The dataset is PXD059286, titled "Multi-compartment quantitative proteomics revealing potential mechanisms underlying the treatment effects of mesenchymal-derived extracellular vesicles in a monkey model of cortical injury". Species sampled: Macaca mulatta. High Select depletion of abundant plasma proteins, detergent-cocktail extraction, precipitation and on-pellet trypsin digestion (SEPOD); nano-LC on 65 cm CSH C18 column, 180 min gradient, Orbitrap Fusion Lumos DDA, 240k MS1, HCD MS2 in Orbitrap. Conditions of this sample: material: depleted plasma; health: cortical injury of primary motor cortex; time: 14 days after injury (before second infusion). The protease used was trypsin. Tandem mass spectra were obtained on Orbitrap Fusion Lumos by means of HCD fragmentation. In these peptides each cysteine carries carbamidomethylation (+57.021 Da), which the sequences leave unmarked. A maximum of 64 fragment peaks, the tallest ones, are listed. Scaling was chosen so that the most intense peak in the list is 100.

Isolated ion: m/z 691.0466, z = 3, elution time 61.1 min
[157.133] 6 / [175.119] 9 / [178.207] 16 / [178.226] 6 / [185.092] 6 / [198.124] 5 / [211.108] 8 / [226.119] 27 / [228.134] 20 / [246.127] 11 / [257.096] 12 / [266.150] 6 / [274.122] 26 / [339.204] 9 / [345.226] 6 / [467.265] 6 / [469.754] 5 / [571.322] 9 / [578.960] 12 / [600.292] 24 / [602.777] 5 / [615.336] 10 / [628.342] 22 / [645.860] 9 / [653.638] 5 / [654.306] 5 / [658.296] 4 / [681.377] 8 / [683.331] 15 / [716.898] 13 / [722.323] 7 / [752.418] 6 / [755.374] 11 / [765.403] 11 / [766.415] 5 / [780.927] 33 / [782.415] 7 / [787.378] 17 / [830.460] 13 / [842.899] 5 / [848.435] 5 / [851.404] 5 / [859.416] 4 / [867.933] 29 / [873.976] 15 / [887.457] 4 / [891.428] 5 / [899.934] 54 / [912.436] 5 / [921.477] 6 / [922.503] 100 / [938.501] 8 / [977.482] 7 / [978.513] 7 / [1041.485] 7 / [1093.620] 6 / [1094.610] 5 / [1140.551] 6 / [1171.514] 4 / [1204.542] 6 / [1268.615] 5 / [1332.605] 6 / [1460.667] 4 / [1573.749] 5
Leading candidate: VQPSVGAAAGPVVPPCPGRVR - near certain, 99%
Mass error: +1.1 ppm; Bond coverage: 10 of 20; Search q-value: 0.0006; Measured neutral mass: 2070.118 Da; Termini: one end was not made by the enzyme
Ion assignments:
[157.133] 6 [?] / [175.119] 9 [y1] / [178.207] 16 [?] / [178.226] 6 [?] / [185.092] 6 [?] / [198.124] 5 [?] / [211.108] 8 [b2-NH3] / [226.119] 27 [int(AGP)] / [228.134] 20 [b2] / [246.127] 11 [?] / [257.096] 12 [?] / [266.150] 6 [?] / [274.122] 26 [?] / [339.204] 9 [?] / [345.226] 6 [?] / [467.265] 6 [?] / [469.754] 5 [y8^2+] / [571.322] 9 [?] / [578.960] 12 [?] / [600.292] 24 [?] / [602.777] 5 [?] / [615.336] 10 [y19^3+] / [628.342] 22 [?] / [645.860] 9 [y12^2+] / [653.638] 5 [?] / [654.306] 5 [?] / [658.296] 4 [?] / [681.377] 8 [y13^2+] / [683.331] 15 [?] / [716.898] 13 [y14^2+] / [722.323] 7 [?] / [752.418] 6 [y15^2+] / [755.374] 11 [?] / [765.403] 11 [?] / [766.415] 5 [?] / [780.927] 33 [y16^2+] / [782.415] 7 [?] / [787.378] 17 [?] / [830.460] 13 [y17^2+] / [842.899] 5 [?] / [848.435] 5 [?] / [851.404] 5 [?] / [859.416] 4 [?] / [867.933] 29 [?] / [873.976] 15 [y18^2+] / [887.457] 4 [?] / [891.428] 5 [?] / [899.934] 54 [?] / [912.436] 5 [?] / [921.477] 6 [y8-NH3] / [922.503] 100 [y19^2+] / [938.501] 8 [y8] / [977.482] 7 [?] / [978.513] 7 [?] / [1041.485] 7 [?] / [1093.620] 6 [?] / [1094.610] 5 [?] / [1140.551] 6 [?] / [1171.514] 4 [?] / [1204.542] 6 [?] / [1268.615] 5 [?] / [1332.605] 6 [?] / [1460.667] 4 [?] / [1573.749] 5 [?]